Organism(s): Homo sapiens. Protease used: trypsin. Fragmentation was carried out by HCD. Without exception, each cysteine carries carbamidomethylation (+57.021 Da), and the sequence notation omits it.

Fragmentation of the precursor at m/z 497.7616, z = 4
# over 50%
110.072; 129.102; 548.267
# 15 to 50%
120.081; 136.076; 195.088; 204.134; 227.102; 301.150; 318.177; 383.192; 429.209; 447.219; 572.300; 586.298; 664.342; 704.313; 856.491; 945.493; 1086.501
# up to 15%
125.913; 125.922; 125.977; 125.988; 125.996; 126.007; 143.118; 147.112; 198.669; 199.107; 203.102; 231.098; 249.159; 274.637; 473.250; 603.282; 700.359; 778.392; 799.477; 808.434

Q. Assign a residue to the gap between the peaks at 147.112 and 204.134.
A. Delta = 57.022; match: glycine (G) (residue mass 57.021).

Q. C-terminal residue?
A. K, that is, lysine.

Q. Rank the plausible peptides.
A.
1. KLYGAQFHPEVGLTENGK	99%

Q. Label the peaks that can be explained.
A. imm H at 110.072 | imm F at 120.081 | y1-18 at 129.102 | imm Y at 136.076 | y1 at 147.112 | internal-PE-28 at 199.107 | internal-TE-28 at 203.102 | y2 at 204.134 | internal-PE at 227.102 | internal-TE at 231.098 | y5^2 at 274.637 | y3-17 at 301.150 | y3 at 318.177 | internal-PEVG at 383.192 | y4-18 at 429.209 | y4 at 447.219 | b8^2 at 473.250 | y5 at 548.267 | b10^2 at 586.298 | b12^2 at 664.342 | y7-18 at 700.359 | b7 at 808.434 | b8 at 945.493

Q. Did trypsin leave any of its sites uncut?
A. 1 in total, after K1.

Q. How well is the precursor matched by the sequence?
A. Calculation gives m/z 497.7614, hence an error of +0.5 ppm.

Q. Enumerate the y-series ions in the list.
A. y1, y2, y3, y4 and y5.